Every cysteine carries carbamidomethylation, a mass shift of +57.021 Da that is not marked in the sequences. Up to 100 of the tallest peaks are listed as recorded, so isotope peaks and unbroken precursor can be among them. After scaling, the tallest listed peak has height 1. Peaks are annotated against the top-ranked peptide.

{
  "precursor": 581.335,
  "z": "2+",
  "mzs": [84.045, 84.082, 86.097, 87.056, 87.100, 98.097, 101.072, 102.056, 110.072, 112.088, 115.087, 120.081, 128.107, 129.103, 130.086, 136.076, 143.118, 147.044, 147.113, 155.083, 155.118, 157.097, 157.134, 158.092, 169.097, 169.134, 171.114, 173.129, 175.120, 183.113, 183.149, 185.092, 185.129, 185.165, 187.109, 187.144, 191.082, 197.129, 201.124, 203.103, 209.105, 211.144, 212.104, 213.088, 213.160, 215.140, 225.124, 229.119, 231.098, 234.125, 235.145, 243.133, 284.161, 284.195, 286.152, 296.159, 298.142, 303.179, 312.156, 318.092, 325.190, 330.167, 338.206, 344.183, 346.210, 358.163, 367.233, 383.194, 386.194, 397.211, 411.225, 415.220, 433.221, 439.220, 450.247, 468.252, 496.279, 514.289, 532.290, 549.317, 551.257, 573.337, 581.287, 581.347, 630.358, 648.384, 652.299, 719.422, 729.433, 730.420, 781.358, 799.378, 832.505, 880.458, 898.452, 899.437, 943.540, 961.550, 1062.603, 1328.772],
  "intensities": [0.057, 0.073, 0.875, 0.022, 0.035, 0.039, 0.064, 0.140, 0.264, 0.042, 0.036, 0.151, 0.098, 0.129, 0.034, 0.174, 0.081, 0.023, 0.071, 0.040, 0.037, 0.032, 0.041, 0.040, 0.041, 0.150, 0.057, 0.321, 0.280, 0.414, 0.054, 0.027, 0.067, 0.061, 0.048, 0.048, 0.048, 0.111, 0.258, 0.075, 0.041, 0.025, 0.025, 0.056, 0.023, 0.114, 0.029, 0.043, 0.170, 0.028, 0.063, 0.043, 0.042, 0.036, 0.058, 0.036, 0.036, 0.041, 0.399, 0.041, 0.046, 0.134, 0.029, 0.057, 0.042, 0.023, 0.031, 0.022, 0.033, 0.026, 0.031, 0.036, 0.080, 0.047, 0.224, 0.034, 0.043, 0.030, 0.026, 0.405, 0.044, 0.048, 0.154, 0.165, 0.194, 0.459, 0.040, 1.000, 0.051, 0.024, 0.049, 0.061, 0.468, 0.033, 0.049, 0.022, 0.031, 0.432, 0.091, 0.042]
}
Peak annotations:
84.045,E-H2O immonium
86.097,L/I immonium
87.100,L/I immonium iso1
101.072,Q immonium
102.056,E immonium
112.088,R-NH3 immonium
120.081,F immonium
143.118,int. AV-CO
157.134,int. IA-CO
158.092,y1-NH3
171.114,int. AV
173.129,a2
175.120,y1
183.113,b2-H2O
185.129,int. IA
201.124,b2
203.103,int. TE-CO
213.088,int. TE-H2O
215.140,int. EI-CO
225.124,int. EI-H2O
231.098,int. TE
243.133,int. EI
286.152,y2-NH3
303.179,y2
312.156,b3-H2O
330.167,b3
344.183,int. TEI
415.220,int. TEIA
433.221,y3-NH3
450.247,y3
496.279,b5-H2O
514.289,b5
532.290,y4-NH3
549.317,y4
648.384,y5
719.422,y6
832.505,y7
943.540,y8-H2O
961.550,y8
1062.603,y9
Rank 1: VTEIAVVFQR
How sure: confident, 99%
Other possibilities: none in contention
Calculated monoisotopic mass: 1160.6554 Da | Explained intensity: 68% | Backbone bonds with an ion: 9 of 9 | Taxon: Streptomyces rimosus | Neutral mass: 1160.655 Da | Order not shown by the fragments: none

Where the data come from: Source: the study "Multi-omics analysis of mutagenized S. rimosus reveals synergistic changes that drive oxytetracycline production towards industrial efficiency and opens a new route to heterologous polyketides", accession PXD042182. Species of origin: Streptomyces rimosus subsp. rimosus. Sample details: material: cells. Cleaved with trypsin. MS used: Q Exactive HF. Multiply charged fragments may be listed at their singly charged m/z, since the data were charge-deconvoluted.